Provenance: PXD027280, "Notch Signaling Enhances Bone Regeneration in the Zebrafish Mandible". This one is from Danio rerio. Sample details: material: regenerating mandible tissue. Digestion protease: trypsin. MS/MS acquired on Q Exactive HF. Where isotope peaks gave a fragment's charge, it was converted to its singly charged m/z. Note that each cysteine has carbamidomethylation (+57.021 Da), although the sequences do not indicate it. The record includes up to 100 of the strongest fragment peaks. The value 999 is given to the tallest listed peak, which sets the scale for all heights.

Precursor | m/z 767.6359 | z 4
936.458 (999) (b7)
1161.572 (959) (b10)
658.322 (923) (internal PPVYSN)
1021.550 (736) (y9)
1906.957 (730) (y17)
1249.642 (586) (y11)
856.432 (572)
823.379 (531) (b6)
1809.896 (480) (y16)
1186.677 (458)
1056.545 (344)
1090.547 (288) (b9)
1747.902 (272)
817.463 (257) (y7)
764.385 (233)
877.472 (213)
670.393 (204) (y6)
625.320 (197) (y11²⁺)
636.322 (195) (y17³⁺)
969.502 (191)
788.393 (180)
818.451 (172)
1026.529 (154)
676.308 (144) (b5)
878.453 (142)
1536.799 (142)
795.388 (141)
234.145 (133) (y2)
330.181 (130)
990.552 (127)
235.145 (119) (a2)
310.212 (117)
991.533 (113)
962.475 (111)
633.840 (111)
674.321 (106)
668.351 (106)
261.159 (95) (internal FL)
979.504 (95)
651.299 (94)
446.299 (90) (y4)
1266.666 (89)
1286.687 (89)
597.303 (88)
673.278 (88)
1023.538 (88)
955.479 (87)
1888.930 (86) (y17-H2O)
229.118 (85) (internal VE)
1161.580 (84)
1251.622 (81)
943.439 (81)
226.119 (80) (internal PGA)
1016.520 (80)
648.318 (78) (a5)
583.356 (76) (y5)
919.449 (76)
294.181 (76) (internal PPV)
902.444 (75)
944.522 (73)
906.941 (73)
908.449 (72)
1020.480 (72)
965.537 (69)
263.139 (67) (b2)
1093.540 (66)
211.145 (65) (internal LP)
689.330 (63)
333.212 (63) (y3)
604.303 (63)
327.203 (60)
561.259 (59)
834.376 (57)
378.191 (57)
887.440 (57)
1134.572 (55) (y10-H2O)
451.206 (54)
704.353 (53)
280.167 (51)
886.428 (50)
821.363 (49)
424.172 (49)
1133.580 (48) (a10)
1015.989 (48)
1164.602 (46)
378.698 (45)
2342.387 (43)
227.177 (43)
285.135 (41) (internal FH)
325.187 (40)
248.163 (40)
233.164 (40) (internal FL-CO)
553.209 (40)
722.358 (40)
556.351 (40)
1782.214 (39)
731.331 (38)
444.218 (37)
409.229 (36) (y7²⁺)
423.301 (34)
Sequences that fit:
1. YVEFHFLPGAPPVYSNPMGFFSHIVSK 99%
Chemical formula: C149H207N33O36S | Monoisotopic mass: 3066.5102 Da | Precursor mass error: +1.4 ppm | Intensity explained: 55% | Bond coverage: 15 of 26 | Protein match: Si:ch211-288g17.4 (si:ch211-288g17.4, F6NMD4) | Neutral mass: 3066.514 Da | Order taken from the database: Y1-V2, E3-H5, P8-G9, P12-N16, P17-M18, G19-F20, S26-K27